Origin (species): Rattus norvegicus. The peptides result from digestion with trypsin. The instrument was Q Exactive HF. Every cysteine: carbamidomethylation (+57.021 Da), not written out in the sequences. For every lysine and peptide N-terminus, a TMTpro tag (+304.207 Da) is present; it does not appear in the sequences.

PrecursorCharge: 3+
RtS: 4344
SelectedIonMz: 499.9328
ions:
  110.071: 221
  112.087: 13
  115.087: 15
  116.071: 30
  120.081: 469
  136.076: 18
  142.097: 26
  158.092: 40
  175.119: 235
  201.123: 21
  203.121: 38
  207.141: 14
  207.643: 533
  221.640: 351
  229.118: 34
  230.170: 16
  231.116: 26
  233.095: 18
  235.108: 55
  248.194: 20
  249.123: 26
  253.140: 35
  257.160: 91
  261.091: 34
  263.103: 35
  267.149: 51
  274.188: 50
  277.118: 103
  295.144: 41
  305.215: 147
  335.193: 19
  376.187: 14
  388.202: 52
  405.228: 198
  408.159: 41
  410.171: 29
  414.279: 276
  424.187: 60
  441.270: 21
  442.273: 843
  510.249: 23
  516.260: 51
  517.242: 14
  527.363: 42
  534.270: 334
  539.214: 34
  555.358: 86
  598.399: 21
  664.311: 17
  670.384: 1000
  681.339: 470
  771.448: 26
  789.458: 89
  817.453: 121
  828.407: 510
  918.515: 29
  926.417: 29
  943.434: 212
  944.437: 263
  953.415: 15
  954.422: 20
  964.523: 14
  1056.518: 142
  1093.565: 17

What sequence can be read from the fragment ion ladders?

Precursor at m/z 499.9328 and 3+, hence neutral mass 1496.777 Da.

y ladder (C-terminus first), start = water + proton (19.018):
y1 175.119: +156.101 = R
y2 274.188: +99.069 = V
y3 405.228: +131.040 = M
y4 534.270: +129.042 = E
y5 681.339: +147.069 = F
y6 828.407: +147.068 = F
y7 943.434: +115.027 = D
y8 1056.518: +113.084 = L/I
Step from the last y ion to MH+: 441.27 = H with the terminal +304.21

From a start of one proton (1.007), the b ions read from the N-terminal end:
b1 442.273: +441.266 = H with the terminal +304.21
b2 555.358: +113.085 = L/I
b3 670.384: +115.026 = D
b4 817.453: +147.069 = F
b5 964.523: +147.070 = F
b6 1093.565: +129.042 = E
Last b ion to whole peptide (MH+, less water): 386.21 = a gap, left open

Result: HLDFFEMVR, 1496.777 Da (calculated). The steps do not tell L from I, so the letters chosen there are not shown by the ladders.

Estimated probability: 99%
Fragment ions: 110.071 H immonium; 112.087 R-17 immonium; 120.081 F immonium; 158.092 y1-17; 175.119 y1; 201.123 internal LD-28; 203.121 internal MV-28; 221.640 b1^2+; 229.118 internal LD; 231.116 internal MV; 233.095 internal EM-28; 235.108 internal DF-28; 249.123 internal FE-28; 257.160 y2-17; 261.091 internal EM; 263.103 internal DF; 267.149 internal FF-28; 274.188 y2; 277.118 internal FE; 295.144 internal FF; 305.215 whole tag; 376.187 internal LDF; 388.202 y3-17; 405.228 y3; 408.159 internal FEM; 410.171 internal DFF; 414.279 a1; 424.187 internal FFE; 442.273 b1; 516.260 y4-18; 517.242 y4-17; 527.363 a2; 534.270 y4; 539.214 internal DFFE; 555.358 b2; 664.311 y5-17; 670.384 b3; 681.339 y5; 789.458 a4; 817.453 b4; 828.407 y6; 943.434 y7; 964.523 b5; 1056.518 y8; 1093.565 b6